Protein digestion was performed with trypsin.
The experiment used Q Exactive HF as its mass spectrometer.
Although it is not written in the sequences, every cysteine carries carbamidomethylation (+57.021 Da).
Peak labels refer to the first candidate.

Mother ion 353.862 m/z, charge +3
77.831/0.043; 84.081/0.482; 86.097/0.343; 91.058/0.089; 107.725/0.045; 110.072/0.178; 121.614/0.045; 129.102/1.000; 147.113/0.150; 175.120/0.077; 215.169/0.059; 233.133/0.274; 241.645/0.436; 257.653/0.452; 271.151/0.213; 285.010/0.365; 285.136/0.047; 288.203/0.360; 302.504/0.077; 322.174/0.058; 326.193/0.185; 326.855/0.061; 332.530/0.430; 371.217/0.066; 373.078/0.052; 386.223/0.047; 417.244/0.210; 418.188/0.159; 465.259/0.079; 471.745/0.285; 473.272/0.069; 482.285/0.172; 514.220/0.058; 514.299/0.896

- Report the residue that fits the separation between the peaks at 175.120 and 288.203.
  A gap of 113.083 fits leucine or isoleucine (L/I), residue mass 113.084.

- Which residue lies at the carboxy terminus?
  Arginine, written R.

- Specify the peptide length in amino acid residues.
  Residue count: 8.

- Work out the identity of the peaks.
  84.081 Imm-K-17, 86.097 Imm-L/I, 175.120 y1, 257.653 y4^2, 271.151 b2, 288.203 y2, 322.174 b5^2, 332.530 parent-64^3, 417.244 y3, 418.188 b3, 482.285 b4-64, 514.299 y4

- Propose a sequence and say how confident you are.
  RNM[+15.9949]KPEIR
Confidence: 0.99
Runners-up: none in contention

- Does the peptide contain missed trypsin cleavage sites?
  1 (after R1).

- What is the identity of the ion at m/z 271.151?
  You are looking at b2 at m/z 271.151, which corresponds to the first 2 residues (RN), charge 1+.

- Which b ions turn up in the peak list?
  b2, b3 and b5.